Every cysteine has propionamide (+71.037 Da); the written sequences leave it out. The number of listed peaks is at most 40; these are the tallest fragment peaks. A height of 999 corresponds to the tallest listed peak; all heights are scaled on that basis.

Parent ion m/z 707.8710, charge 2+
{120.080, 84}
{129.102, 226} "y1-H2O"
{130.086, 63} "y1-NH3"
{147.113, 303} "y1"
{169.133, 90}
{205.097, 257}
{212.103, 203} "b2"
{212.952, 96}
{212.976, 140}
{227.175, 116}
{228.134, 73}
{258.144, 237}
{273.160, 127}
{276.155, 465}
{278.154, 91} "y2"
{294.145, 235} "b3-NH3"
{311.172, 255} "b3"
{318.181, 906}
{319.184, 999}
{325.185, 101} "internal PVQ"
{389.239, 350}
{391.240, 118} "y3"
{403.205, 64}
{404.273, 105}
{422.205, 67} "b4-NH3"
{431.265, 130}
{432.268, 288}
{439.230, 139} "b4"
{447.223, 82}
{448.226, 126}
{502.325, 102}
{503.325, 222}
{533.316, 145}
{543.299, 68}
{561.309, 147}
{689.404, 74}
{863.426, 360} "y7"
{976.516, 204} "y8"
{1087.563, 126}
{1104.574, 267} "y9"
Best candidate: NPVQISQEQLMK, 0.99
Mass error: -0.8 ppm | Protein's organism: Bos taurus | Precursor neutral mass: 1413.727 Da

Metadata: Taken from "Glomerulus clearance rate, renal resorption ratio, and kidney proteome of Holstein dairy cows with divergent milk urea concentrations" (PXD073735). The sample comes from Bos taurus. Recorded for this sample: strain: German Holstein; material: kidney cortex and medulla; medium: total mixed ration, 15% crude protein. Digestion enzyme: trypsin. The spectra were recorded on Q Exactive HF.